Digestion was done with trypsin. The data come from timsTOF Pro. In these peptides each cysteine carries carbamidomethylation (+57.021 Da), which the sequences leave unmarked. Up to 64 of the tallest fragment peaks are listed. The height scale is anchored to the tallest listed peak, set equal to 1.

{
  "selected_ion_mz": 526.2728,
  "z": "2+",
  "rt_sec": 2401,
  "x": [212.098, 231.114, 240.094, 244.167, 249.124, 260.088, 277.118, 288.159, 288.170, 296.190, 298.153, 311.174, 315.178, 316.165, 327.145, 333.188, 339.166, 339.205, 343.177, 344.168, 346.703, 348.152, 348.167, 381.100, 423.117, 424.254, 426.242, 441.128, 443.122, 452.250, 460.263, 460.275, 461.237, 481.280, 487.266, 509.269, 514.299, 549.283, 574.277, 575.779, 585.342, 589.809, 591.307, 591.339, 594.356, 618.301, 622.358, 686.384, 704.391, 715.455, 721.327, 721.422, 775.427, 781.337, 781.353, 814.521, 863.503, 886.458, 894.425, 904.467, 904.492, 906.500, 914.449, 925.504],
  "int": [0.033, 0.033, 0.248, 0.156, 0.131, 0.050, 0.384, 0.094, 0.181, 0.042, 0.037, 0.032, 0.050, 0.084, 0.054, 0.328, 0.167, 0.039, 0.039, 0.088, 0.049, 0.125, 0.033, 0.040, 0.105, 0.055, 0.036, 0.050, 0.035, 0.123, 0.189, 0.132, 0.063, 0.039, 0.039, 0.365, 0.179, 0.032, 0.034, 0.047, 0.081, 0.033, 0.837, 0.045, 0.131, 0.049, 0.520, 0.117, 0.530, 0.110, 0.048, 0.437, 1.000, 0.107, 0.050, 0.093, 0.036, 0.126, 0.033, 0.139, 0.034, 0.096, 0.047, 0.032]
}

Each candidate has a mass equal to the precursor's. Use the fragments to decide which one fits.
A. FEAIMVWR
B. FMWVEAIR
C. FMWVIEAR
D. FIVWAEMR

A, namely FEAIMVWR. b and y ions that find a matching peak: 8 for A, 1 for B, 1 for C and 1 for D.

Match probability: 99%
Peak labels:
ion	m/z
y6+	775.43
y4+	591.31
y5+	704.39
b2+	277.12
y3+	460.26
y7+	904.47
a2+	249.12
y7-H2O+	886.46
b3+	348.15
y2-NH3+	344.17
b4+	461.24
b5-H2O+	574.28
internal MV	231.11